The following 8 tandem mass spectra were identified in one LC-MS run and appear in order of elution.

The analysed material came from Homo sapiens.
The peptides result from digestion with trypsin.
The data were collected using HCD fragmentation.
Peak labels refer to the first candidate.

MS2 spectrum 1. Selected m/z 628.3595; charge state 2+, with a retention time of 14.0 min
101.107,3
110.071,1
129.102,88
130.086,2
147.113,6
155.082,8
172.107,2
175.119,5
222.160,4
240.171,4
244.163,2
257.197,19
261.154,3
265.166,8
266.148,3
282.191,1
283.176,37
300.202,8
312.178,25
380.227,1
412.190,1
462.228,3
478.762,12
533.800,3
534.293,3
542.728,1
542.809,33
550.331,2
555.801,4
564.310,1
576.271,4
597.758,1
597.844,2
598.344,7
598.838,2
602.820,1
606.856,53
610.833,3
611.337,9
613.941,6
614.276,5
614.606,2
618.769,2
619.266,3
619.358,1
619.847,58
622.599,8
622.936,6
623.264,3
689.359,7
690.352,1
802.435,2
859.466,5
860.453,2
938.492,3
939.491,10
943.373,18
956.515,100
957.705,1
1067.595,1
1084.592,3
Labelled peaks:
147.113	y1
261.154	y2
462.228	y4
576.271	y5
689.359	y6
802.435	y7
859.466	y8
956.515	y9
478.762	y9²⁺
1084.592	y10
542.809	y10²⁺
172.107	b1
300.202	b2
129.102	y1-H2O
130.086	y1-NH3
938.492	y9-H2O
939.491	y9-NH3
1067.595	y10-NH3
533.800	y10-H2O²⁺
534.293	y10-NH3²⁺
282.191	b2-H2O
283.176	b2-NH3
380.227	b3-NH3
550.331	b5-NH3
619.358	prec-H2O²⁺
619.847	prec-NH3²⁺
155.082	int. PG
101.107	immonium K
Interpretation: (carb)-KKPGLLNSNNK (high)
Precursor mass error: +0.0 ppm

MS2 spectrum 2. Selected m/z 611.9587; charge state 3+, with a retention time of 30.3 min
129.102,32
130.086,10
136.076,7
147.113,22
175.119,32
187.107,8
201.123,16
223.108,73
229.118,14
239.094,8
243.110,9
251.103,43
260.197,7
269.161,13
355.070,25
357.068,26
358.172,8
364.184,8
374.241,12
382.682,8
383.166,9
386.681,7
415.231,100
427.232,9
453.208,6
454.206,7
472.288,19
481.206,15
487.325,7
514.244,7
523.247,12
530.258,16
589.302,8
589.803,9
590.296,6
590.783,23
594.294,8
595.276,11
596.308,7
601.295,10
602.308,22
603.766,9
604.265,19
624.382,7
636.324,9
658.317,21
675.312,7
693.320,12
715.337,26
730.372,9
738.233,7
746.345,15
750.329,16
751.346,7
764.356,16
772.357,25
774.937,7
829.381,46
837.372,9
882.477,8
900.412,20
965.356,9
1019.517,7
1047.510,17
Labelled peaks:
147.113	y1
415.231	y4
530.258	y5
601.295	y6
658.317	y7
715.337	y8
358.172	y8²⁺
772.357	y9
386.681	y9²⁺
829.381	y10
900.412	y11
129.102	y1-H2O
130.086	y1-NH3
523.247	b12-NH3²⁺
243.110	int. GGAG
364.184	int. SYL
136.076	immonium Y
Interpretation: (ac)-KSYLSGGAGAAGGGGADPGNK (fairly high); K(ac)SYLSGGAGAAGGGGADPGNK (very low)
Same sequence; the site is what is uncertain.
Precursor mass error: -6.0 ppm

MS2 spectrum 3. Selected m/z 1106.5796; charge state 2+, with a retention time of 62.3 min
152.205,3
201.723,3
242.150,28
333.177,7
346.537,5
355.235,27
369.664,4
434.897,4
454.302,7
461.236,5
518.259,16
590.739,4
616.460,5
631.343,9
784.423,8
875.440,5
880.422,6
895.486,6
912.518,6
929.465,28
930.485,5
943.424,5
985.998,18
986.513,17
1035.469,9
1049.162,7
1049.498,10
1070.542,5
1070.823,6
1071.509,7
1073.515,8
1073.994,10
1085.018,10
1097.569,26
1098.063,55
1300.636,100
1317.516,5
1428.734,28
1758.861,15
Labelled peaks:
333.177	y3
461.236	y4
518.259	y5
631.343	y6
1300.636	y12
1428.734	y13
1758.861	y16
929.465	y17²⁺
985.998	y18²⁺
242.150	b2
355.235	b3
454.302	b4
784.423	b7
912.518	b8
895.486	b8-NH3
1097.569	prec-H2O²⁺
1098.063	prec-NH3²⁺
Interpretation: LQIVNSEKPSLENELGQGEK (fairly high)
Precursor mass error: +2.9 ppm

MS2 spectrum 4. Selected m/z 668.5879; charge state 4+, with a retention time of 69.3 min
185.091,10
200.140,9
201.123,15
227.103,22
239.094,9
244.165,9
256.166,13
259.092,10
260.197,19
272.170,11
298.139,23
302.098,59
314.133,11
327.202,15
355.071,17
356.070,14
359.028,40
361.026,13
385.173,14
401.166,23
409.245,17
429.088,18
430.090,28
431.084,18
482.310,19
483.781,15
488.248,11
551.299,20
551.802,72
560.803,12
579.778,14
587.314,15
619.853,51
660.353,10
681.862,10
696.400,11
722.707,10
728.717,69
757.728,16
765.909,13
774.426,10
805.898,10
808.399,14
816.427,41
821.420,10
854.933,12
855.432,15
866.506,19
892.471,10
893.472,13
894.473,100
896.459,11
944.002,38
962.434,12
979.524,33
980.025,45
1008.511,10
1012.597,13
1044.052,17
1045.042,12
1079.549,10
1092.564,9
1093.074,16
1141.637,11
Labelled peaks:
816.427	y6
765.909	y12²⁺
894.473	y15²⁺
944.002	y16²⁺
979.524	y17²⁺
1044.052	y18²⁺
1092.564	y19²⁺
728.717	y19³⁺
757.728	y20³⁺
302.098	b2
401.166	b3
854.933	b16²⁺
256.166	int. VGV
298.139	int. PEA
314.133	int. SPE
327.202	int. AVGV
385.173	int. SPEA
855.432	b16²⁺ isotope
980.025	y17²⁺ isotope
1093.074	y19²⁺ isotope
Interpretation: (carb)-EEVSPEAVGVTSQRPVFC(cam)PFHKK (fairly high)
Precursor mass error: +0.0 ppm

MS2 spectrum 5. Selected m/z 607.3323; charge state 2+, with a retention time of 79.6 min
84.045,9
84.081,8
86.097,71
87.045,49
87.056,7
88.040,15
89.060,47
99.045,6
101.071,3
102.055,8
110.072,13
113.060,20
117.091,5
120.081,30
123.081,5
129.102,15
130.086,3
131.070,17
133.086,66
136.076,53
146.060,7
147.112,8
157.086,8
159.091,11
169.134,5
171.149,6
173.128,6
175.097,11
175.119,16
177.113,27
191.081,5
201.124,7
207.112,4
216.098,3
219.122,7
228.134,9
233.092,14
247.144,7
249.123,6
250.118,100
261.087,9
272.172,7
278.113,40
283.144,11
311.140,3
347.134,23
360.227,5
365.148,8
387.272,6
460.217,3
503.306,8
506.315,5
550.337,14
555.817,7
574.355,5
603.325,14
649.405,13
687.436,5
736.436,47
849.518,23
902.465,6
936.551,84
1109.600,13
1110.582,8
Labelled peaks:
175.119	y1
387.272	y3
550.337	y4
649.405	y5
736.436	y6
849.518	y7
936.551	y8
278.113	b2
365.148	b3
261.087	b2-NH3
347.134	b3-H2O
460.217	b4-H2O
87.056	a1
250.118	a2
173.128	int. SL-CO
201.124	int. SL
86.097	immonium L/I
136.076	immonium Y
Interpretation: NYSLSVYLVR (high)
Precursor mass error: -0.2 ppm

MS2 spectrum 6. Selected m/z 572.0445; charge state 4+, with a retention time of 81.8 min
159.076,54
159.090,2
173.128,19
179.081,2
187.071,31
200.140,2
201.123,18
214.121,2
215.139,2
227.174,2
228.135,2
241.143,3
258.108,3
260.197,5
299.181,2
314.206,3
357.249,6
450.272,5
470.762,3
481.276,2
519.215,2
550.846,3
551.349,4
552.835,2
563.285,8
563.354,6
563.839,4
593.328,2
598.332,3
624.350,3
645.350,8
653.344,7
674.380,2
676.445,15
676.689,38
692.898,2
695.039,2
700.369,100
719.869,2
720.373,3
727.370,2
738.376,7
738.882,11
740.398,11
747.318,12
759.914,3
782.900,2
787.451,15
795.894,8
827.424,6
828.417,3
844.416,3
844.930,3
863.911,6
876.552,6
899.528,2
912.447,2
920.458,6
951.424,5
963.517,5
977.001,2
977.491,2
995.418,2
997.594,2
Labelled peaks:
260.197	y2
645.350	y11²⁺
738.376	y13²⁺
795.894	y14²⁺
844.416	y15²⁺
563.285	y15³⁺
676.689	y18³⁺
700.369	y19³⁺
187.071	b2
258.108	b3
598.332	b6
159.076	a2
214.121	int. AAA
227.174	int. LL
299.181	int. AAR
738.882	y13²⁺ isotope
Interpretation: DAAARLPN(deam)GEGTRAEIC(cam)ELLK (fairly high)
Precursor mass error: +0.3 ppm

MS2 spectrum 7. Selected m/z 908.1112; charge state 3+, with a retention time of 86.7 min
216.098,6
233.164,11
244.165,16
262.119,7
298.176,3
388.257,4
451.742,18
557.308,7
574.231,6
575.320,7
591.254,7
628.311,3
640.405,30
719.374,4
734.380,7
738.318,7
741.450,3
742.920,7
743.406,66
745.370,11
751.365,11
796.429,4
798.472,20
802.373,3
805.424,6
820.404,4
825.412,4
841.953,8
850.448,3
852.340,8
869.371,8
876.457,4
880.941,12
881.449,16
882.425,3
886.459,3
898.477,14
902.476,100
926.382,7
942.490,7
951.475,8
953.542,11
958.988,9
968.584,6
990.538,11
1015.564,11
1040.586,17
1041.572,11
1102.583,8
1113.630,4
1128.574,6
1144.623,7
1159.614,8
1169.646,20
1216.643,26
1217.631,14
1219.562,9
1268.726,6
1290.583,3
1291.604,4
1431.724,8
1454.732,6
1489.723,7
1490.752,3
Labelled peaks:
388.257	y3
734.380	y6
805.424	y7
902.476	y8
451.742	y8²⁺
1015.564	y9
1102.583	y10
1159.614	y11
1216.643	y12
1431.724	y14
898.477	y18²⁺
262.119	b2
591.254	b5
738.318	b6
869.371	b7
926.382	b8
1219.562	b11
1290.583	b12
574.231	b5-NH3
852.340	b7-NH3
298.176	int. SLP
628.311	int. PASMQL
Interpretation: FNNSQFMGPPVASQGGSLPASMQLQK isolated at M+1 (fairly high)
Looks chimeric with: SSRGELIPISPSTEVGGSGIGTPPSVLK, 3+, precursor 908.16. Ions: y6 640.405, y7 741.450, b7 743.406, y8 798.472, b9 953.542, y10 968.584, y13 1169.646, y14 1268.726

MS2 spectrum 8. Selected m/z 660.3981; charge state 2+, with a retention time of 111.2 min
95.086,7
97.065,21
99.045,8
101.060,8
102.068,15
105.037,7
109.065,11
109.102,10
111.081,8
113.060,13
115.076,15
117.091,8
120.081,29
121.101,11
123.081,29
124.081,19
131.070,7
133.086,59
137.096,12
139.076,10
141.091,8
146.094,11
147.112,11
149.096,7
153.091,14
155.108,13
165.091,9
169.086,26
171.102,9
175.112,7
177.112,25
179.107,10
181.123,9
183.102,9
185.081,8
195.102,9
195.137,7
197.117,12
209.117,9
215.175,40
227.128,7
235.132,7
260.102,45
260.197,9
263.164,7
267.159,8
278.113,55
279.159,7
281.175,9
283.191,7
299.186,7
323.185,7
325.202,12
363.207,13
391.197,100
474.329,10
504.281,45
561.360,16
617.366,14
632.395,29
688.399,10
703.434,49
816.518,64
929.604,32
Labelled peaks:
147.112	y1
260.197	y2
474.329	y4
561.360	y5
632.395	y6
703.434	y7
816.518	y8
929.604	y9
278.113	b2
391.197	b3
504.281	b4
617.366	b5
688.399	b6
260.102	b2-H2O
363.207	a3
120.081	immonium F
Interpretation: (carb)-SFLLLAASTLLK (high)
Precursor mass error: -3.3 ppm